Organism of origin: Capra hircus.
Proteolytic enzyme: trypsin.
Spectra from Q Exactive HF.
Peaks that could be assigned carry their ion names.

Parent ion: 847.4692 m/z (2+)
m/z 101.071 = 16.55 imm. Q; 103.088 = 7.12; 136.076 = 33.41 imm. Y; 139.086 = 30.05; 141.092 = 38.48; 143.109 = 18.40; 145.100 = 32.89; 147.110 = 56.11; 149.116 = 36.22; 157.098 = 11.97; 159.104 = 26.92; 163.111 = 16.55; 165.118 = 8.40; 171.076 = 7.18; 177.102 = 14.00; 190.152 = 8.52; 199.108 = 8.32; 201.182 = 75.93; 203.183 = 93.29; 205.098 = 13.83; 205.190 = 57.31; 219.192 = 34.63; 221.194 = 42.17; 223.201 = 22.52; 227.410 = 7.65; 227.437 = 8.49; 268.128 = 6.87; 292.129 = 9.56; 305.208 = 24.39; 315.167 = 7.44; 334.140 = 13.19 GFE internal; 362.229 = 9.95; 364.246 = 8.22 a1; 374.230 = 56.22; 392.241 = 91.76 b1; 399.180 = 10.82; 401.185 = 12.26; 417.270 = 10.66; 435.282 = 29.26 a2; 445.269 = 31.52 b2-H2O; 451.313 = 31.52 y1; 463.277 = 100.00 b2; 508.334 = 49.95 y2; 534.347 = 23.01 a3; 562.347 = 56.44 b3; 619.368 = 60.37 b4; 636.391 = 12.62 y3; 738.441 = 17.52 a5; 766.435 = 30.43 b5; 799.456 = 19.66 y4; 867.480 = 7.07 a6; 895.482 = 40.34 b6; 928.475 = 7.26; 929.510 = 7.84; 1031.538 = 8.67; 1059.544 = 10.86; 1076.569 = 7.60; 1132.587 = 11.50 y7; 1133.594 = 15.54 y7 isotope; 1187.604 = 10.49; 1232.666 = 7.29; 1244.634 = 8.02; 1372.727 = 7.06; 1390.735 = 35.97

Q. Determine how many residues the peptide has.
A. 10 residues long.

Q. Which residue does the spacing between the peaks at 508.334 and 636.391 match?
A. Here the gap is 128.057, a match for glutamine (Q) with its residue mass of 128.059.

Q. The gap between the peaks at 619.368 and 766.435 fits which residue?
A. The two peaks differ by 147.067; this matches phenylalanine (F), residue mass 147.068.

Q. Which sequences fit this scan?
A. (+304.21)-SAVGFEYQGK(+304.21)
Confidence in the match: 99%
Lower-ranked matches: n/a

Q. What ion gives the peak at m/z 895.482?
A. m/z 895.482 represents b6, namely the first 6 residues (SAVGFE), charge 1+.